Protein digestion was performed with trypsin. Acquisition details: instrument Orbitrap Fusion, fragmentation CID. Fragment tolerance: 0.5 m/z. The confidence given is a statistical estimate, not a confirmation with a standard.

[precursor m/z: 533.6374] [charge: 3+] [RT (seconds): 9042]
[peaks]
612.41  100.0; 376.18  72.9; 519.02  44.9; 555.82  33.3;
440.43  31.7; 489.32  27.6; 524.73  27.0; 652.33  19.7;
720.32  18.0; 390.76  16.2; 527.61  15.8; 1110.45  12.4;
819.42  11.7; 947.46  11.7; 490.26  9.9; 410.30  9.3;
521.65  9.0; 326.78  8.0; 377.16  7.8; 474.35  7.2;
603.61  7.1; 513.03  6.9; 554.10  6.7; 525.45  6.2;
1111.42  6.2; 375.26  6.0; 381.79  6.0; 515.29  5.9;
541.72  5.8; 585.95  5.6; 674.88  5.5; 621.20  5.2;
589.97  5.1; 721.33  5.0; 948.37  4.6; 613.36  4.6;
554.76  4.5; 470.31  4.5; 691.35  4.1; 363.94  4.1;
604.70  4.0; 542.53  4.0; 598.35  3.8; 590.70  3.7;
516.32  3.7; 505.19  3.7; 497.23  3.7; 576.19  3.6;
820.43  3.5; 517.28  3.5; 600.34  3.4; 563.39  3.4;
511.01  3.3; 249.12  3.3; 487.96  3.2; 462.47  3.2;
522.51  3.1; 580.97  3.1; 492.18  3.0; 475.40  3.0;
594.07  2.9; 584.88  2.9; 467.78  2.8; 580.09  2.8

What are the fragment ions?
y1: 376.18
y2: 489.32
y3: 652.33
y3++: 326.78
y4++: 390.76
y5++: 440.43
y9++: 674.88
b4: 492.18
b5: 621.20
b6: 720.32
b7: 819.42
b7++: 410.30
b8: 947.46
b9: 1110.45
b9++: 555.82
b10++: 612.41
precursor-H2O+++: 527.61
y1 iso1: 377.16
y2 iso1: 490.26
b6 iso1: 721.33
b7 iso1: 820.43
b8 iso1: 948.37
b9 iso1: 1111.42

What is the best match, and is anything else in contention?
- SYIQEVVQYIK(+229.16), almost certain